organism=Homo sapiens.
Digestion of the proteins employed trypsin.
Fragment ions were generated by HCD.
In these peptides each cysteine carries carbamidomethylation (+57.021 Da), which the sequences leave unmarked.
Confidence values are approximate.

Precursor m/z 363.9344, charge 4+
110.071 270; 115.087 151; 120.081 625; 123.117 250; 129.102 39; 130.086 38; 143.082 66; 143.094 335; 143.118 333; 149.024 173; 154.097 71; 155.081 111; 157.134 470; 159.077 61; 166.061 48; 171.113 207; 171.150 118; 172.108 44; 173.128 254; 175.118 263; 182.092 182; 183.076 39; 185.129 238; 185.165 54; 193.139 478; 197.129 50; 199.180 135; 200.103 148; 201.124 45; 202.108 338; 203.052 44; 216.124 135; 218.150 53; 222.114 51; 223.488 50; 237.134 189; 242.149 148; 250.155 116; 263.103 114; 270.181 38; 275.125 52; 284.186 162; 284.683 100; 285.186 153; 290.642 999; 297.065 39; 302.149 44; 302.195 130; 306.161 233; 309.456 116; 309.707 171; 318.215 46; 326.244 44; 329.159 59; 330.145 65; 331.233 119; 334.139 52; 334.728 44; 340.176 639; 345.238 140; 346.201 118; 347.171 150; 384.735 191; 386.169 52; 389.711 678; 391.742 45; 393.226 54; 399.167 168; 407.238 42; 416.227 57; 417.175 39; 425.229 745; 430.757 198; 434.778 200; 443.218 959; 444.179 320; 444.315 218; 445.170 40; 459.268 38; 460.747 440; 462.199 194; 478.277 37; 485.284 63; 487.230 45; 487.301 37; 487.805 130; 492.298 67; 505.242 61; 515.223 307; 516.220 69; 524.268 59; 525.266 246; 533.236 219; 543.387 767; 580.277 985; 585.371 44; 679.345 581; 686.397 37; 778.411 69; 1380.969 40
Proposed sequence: QAFN[+0.9840]AAAVVHHMR
Reliability: secure, 99%
PTMs: deamidation on N4
Monoisotopic mass: 1451.7092 Da
Share of listed intensity explained: 56%
Protein: Calcium/calmodulin-dependent protein kinase type 1G (CAMK1G, Q96NX5)
Taxon: Homo sapiens
Residues the ladder does not order: Q1-A2
Marked peaks:
175.118,y1
306.161,y2
443.218,y3
222.114,y3²⁺
580.277,y4
290.642,y4²⁺
679.345,y5
340.176,y5²⁺
778.411,y6
389.711,y6²⁺
425.229,y7²⁺
460.747,y8²⁺
200.103,b2
347.171,b3
462.199,b4
533.236,b5
182.092,b2-H2O
183.076,b2-NH3
329.159,b3-H2O
330.145,b3-NH3
445.170,b4-NH3
515.223,b5-H2O
172.108,a2
505.242,a5
115.087,internal AA-CO
143.082,internal AA
143.118,internal AV-CO
171.113,internal AV
237.134,internal VH
242.149,internal AAV
263.103,internal FN[+0.9840]
270.181,internal AVV
275.125,internal HH
334.139,internal AFN[+0.9840]
407.238,internal AVVH
110.071,imm H
120.081,imm F